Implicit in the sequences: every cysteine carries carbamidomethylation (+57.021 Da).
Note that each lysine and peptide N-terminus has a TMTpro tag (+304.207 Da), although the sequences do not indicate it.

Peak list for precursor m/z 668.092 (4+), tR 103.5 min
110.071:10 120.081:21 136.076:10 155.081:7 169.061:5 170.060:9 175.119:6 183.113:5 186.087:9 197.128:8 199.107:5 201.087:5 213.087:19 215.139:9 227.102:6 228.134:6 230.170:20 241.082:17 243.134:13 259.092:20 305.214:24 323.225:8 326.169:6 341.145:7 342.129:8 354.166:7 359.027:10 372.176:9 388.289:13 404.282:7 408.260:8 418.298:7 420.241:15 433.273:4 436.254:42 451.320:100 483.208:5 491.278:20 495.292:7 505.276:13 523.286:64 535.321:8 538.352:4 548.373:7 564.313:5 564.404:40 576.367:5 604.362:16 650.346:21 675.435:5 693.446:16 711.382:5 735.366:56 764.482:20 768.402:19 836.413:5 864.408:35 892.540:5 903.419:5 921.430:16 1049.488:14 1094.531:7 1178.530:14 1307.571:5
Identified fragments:
ion	m/z
internal GQ	186.087
internal AE	201.087
internal PD	213.087
internal EL-CO	215.139
internal VQ	228.134
internal EE-H2O	241.082
internal EL	243.134
internal EE	259.092
whole tag	305.214
internal PDE	342.129
internal EEL-H2O	354.166
internal EEL	372.176
a1	408.260
b1	436.254
y1	451.320
a2	495.292
b2-H2O	505.276
b2	523.286
y2	564.404
y3-H2O	675.435
y3	693.446
b4	735.366
y4	764.482
a5	836.413
b5	864.408
y5	892.540
b6-H2O	903.419
b6	921.430
b7	1049.488
b8	1178.530
b9	1307.571
Best hit: MSPDEGQEELEEVQAELK (firm, 99%)
PTMs: only the fixed ones
Elemental formula: C101[13C]14H187N23[15N]4O42S
Theoretical neutral mass: 2668.3399 Da
Species: Mus musculus
Measured neutral mass: 2668.339 Da

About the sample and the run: The sample derives from Mus musculus. Sample details: material: chondrocytes; extract: total protein (unenriched); fraction: 10. Peptides were generated by digestion with trypsin. The mass spectrometer was Orbitrap Fusion Lumos.